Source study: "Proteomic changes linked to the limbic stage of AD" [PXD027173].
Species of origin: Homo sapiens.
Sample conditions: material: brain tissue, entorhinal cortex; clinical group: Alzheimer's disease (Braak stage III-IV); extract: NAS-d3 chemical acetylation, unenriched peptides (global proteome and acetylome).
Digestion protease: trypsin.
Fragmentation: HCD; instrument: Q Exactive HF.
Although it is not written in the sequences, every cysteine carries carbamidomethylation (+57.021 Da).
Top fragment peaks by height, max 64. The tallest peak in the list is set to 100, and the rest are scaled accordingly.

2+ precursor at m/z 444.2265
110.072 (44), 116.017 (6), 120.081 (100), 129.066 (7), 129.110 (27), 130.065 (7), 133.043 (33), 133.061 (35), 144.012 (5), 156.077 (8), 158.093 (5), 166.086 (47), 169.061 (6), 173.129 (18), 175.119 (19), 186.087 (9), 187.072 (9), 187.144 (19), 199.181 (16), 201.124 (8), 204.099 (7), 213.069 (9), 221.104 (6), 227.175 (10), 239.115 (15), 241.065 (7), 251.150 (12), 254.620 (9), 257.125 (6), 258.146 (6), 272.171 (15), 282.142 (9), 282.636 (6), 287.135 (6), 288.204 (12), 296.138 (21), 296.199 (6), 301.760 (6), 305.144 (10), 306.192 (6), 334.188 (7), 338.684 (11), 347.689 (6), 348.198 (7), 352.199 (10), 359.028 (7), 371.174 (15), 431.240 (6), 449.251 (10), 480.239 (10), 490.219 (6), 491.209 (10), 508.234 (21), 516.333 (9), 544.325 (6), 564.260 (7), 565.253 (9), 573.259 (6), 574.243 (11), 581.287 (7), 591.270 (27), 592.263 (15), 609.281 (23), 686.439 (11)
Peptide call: CPLHTIF
P(correct): 75%
Other candidates: another sequence or form (25%)
Precursor neutral mass: 886.438 Da
Fragment matches: imm(H) at 110.072 | imm(F) at 120.081 | a1+ at 133.043 | y1+ at 166.086 | internal HT-H2O at 221.104 | internal HT at 239.115 | internal LH at 251.150 | b4++ at 254.620 | b5-H2O++ at 296.138 | b5++ at 305.144 | internal LHT-H2O at 334.188 | internal LHT at 352.199 | b3+ at 371.174 | internal PLHT at 449.251 | a4+ at 480.239 | b4-H2O+ at 490.219 | b4+ at 508.234 | a5+ at 581.287 | b5-H2O+ at 591.270 | b5+ at 609.281